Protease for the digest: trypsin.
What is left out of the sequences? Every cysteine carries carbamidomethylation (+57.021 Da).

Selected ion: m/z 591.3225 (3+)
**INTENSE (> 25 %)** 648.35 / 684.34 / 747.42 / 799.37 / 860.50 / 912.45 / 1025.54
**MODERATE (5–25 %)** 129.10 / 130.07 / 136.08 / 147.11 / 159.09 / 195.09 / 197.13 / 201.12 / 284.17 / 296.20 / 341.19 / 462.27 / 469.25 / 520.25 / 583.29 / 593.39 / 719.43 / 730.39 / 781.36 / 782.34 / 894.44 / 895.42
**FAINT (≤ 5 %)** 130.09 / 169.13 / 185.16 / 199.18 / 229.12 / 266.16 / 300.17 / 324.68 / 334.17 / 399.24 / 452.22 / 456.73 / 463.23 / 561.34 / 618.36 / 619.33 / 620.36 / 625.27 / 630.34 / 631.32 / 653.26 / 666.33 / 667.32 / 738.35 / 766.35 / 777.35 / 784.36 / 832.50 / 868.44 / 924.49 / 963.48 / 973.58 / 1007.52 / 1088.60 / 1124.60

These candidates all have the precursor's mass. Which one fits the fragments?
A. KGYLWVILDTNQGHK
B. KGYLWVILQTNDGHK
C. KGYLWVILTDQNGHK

A, KGYLWVILDTNQGHK. The number of matched b and y ions is 18 for A, 14 for B and 15 for C.

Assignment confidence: confident, 99%
Labelled peaks: {"129.10": "y1-18", "130.09": "y1-17", "136.08": "Imm-Y", "147.11": "y1", "159.09": "Imm-W", "195.09": "internal-GH", "201.12": "internal-LD-28", "229.12": "internal-LD", "266.16": "y2-18", "284.17": "y2", "300.17": "internal-LW", "324.68": "b5(2+)", "334.17": "internal-GYL", "341.19": "y3", "399.24": "internal-LWV", "452.22": "y4-17", "456.73": "y8(2+)", "462.27": "b4", "469.25": "y4", "520.25": "internal-GYLW", "583.29": "y5", "620.36": "a5", "630.34": "b5-18", "631.32": "b5-17", "648.35": "b5", "666.33": "y6-18", "667.32": "y6-17", "684.34": "y6", "719.43": "a6", "730.39": "b6-17", "747.42": "b6", "781.36": "y7-18", "782.34": "y7-17", "799.37": "y7", "860.50": "b7", "894.44": "y8-18", "895.42": "y8-17", "912.45": "y8", "973.58": "b8", "1007.52": "y9-18", "1025.54": "y9", "1088.60": "b9", "1124.60": "y10"}